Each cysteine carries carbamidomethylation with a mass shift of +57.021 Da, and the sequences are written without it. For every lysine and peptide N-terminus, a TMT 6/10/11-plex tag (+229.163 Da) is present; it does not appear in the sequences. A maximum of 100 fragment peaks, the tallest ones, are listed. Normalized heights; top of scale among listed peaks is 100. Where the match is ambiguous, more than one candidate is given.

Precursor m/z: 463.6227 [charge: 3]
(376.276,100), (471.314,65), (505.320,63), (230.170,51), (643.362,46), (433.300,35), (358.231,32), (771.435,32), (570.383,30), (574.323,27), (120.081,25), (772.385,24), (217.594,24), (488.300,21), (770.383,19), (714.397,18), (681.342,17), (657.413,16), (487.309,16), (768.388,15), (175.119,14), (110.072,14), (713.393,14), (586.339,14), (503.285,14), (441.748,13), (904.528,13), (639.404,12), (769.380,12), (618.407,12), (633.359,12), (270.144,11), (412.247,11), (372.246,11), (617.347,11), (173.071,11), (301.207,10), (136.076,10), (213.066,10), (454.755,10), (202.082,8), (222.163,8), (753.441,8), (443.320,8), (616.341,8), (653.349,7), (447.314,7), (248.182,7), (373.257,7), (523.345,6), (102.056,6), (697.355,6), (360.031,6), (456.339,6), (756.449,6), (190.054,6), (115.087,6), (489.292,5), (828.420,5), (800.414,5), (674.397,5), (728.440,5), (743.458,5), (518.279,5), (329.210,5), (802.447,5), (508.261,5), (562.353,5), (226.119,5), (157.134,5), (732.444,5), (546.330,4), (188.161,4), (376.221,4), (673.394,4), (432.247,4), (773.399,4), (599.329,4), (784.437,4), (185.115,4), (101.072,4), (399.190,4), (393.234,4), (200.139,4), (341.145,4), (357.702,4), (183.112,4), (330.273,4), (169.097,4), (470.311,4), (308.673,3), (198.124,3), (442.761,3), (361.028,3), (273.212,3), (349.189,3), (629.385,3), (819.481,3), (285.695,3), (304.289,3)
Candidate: QIVSNLEK [leaning, 65%]; else QLVSNLEK [doubtful, 35%]
Measured neutral mass: 1387.846 Da
Annotated peaks under the best match: y1 = 376.28 | b2 = 471.31 | y2 = 505.32 | whole tag = 230.17 | b1 = 358.23 | b3 = 570.38 | y2-NH3 = 488.30 | b4 = 657.41 | y2-H2O = 487.31 | b4-H2O = 639.40 | y3 = 618.41 | b5-H2O = 753.44 | a2 = 443.32 | imm(E) = 102.06 | y5-NH3 = 802.45 | y4 = 732.44 | imm(Q) = 101.07 | y5 = 819.48

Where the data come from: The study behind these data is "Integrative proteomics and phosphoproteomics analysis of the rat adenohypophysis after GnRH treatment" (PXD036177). The origin of the sample is Rattus norvegicus. Conditions of this sample: material: adenohypophysis; multiplexed conditions: negative control and GnRH (gonadorelin) treated. Protein digestion was performed with trypsin. MS2 spectra: HCD, acquired on Q Exactive HF.